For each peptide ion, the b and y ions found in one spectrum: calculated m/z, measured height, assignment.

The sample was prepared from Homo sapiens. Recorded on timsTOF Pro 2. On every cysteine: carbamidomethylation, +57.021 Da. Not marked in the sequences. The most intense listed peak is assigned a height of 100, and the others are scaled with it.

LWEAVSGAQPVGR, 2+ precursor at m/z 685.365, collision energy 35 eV
429.213 92 b3
500.250 82 b4
684.379 98 y7
771.411 100 y8
870.479 95 y9
941.516 89 y10
1070.559 60 y11

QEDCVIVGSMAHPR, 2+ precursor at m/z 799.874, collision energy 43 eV
272.172 35 y2
373.135 37 b3
409.231 59 y3
480.268 23 y4
533.166 52 b4
611.308 26 y5
632.234 17 b5
698.340 31 y6
745.319 54 b6
755.362 100 y7
844.387 20 b7
854.430 56 y8
967.514 91 y9
1066.583 23 y10
1226.613 23 y11
1341.640 13 y12

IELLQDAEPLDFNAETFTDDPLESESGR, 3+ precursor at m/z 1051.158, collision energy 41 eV
319.172 87 y3
356.218 73 b3
437.717 69 y8^2+
469.302 35 b4
597.361 91 b5
664.290 60 y6
712.388 7 b6
783.425 39 b7
874.427 67 y8
912.467 69 b8
1104.480 100 y10
1120.503 58 y20^2+
1205.528 73 y11
1237.631 58 b11
1453.644 41 y13
1582.687 18 y14

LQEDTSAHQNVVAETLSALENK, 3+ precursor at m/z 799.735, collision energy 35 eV
371.193 36 b3
390.198 56 y3
503.282 71 y4
562.752 60 b10^2+
574.320 100 y5
612.286 50 b11^2+
661.352 38 y6
697.339 67 b13^2+
761.860 43 b14^2+
774.436 20 y7
812.384 80 b15^2+
875.483 79 y8
905.968 47 y17^2+
947.961 36 b18^2+
956.492 57 y18^2+
1004.503 4 b19^2+
1004.526 55 y9
1014.006 42 y19^2+
1069.024 43 b20^2+
1075.563 65 y10
1078.527 51 y20^2+
1174.631 14 y11

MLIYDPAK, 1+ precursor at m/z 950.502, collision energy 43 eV
315.203 100 y3
430.230 17 y4
593.293 34 y5
636.306 74 b5
706.377 51 y6

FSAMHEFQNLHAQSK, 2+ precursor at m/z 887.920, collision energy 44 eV
306.145 65 b3
433.241 63 y4
570.299 18 y5
574.244 100 b5
683.383 48 y6
703.287 40 b6
797.426 66 y7
978.414 91 b8
1072.553 26 y9
1092.457 19 b9
1201.596 49 y10
1205.541 39 b10
1413.637 57 b12

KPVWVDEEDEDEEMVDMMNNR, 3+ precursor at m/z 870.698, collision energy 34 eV
289.162 9 y2
325.223 32 b3
403.205 29 y3
534.245 100 y4
570.236 41 y9^2+
610.371 27 b5
665.286 33 y5
671.794 17 b11^2+
736.315 39 b12^2+
780.313 61 y6
800.836 59 b13^2+
854.441 18 b7
866.356 62 b14^2+
879.381 39 y7
915.891 23 b15^2+
973.404 36 b16^2+
983.483 21 b8
1010.422 25 y8
1139.464 24 y9
1227.553 14 b10
1342.580 17 b11

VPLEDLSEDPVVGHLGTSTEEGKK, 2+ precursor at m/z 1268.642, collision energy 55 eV
332.229 86 y3
667.366 86 b6
691.362 60 y6
883.441 59 b8
998.468 88 b9
1243.628 100 y12

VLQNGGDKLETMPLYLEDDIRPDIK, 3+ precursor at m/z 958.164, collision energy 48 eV
472.277 29 y4
578.304 17 b11^2+
643.824 100 b12^2+
741.462 59 y6
793.925 45 y13^2+
812.426 33 b8
856.489 42 y7
971.516 61 y8
1054.553 42 b10
1100.558 69 y9
1152.593 25 y19^2+
1155.600 42 b11
1286.641 56 b12
1586.842 35 y13

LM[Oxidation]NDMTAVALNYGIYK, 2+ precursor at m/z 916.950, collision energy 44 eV
261.127 30 b2
375.170 53 b3
423.260 42 y3
480.282 31 y4
490.197 21 b4
621.237 36 b5
643.345 27 y5
722.285 82 b6
757.388 10 y6
793.322 43 b7
870.472 63 y7
892.390 50 b8
941.509 39 y8
1040.578 100 y9
1076.511 35 b10
1111.615 25 y10
1212.662 24 y11
1458.730 20 y13
1572.773 13 y14

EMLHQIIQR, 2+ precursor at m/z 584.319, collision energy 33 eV
261.090 35 b2
303.178 38 y2
374.174 42 b3
416.262 39 y3
511.233 15 b4
529.346 17 y4
639.292 48 b5
657.404 100 y5
752.376 9 b6
794.463 25 y6
907.547 26 y7
993.519 17 b8
1038.588 16 y8

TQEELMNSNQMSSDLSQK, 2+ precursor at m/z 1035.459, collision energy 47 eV
275.171 30 y2
359.156 30 b3
362.203 40 y3
475.287 39 y4
488.199 48 b4
590.314 33 y5
601.283 47 b5
677.346 25 y6
732.323 17 b6
764.378 40 y7
846.366 28 b7
895.419 100 y8
1023.478 21 y9
1047.441 20 b9
1137.521 16 y10
1175.500 13 b10
1224.552 17 y11
1338.595 21 y12
1469.636 22 y13